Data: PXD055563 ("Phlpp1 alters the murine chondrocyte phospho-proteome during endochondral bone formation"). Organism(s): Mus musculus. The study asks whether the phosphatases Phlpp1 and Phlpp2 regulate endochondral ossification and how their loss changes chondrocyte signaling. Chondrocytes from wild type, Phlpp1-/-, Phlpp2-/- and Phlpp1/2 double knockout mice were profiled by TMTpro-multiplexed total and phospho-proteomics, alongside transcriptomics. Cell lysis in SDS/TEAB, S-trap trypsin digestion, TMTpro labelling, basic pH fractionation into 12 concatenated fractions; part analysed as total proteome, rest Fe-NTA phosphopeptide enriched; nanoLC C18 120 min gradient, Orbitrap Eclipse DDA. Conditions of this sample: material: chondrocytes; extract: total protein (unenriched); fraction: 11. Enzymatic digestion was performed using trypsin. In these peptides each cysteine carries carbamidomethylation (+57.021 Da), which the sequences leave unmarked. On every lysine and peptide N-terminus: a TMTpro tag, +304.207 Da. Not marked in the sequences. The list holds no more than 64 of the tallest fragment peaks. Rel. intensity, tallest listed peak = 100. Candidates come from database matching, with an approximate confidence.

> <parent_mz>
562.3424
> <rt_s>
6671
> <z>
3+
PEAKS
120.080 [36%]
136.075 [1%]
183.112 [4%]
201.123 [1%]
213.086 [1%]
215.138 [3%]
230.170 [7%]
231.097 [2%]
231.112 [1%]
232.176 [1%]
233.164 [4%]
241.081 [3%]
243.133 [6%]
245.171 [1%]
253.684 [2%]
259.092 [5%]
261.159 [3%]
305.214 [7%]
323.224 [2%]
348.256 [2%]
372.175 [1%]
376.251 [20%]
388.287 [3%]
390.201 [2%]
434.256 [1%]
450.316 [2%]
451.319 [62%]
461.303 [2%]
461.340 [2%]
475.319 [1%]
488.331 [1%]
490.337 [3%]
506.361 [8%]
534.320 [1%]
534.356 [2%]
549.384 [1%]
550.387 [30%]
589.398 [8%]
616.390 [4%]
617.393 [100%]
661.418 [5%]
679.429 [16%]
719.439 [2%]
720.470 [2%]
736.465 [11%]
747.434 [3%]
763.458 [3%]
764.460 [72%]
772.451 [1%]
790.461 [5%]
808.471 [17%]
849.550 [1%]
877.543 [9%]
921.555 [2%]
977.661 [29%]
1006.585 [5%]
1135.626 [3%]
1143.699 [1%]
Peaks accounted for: y1 at 451.319 | y2 at 550.387 | y3 at 679.429 | y4 at 808.471 | y5 at 921.555 | b1 at 376.251 | b3 at 617.393 | b4 at 764.460 | b5 at 877.543 | b6 at 1006.585 | b7 at 1135.626 | y3-H2O at 661.418 | y4-H2O at 790.461 | b4-NH3 at 747.434 | a1 at 348.256 | a2 at 461.340 | a3 at 589.398 | a4 at 736.465 | a5 at 849.550 | internal LE-CO at 215.138 | internal EQ(+0.98)-CO at 231.097 | internal FL-CO at 233.164 | internal EQ(+0.98)-H2O at 241.081 | internal LE at 243.133 | internal EQ(+0.98) at 259.092 | internal FL at 261.159 | internal LEQ(+0.98) at 372.175 | internal FLE at 390.201 | imm F at 120.080 | intact tag at 305.214
Match: ALQFLEQ(+0.98)VK
Probability correct: 0.99
Modified residues: deamidation on Q7; Precursor error: -0.2 ppm; Share of listed intensity explained: 83%; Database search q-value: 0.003; From protein: T-complex protein 1 subunit zeta (Cct6a, P80317); Location: 130-138; Organism: Mus musculus; Residues the ladder does not order: L2-Q3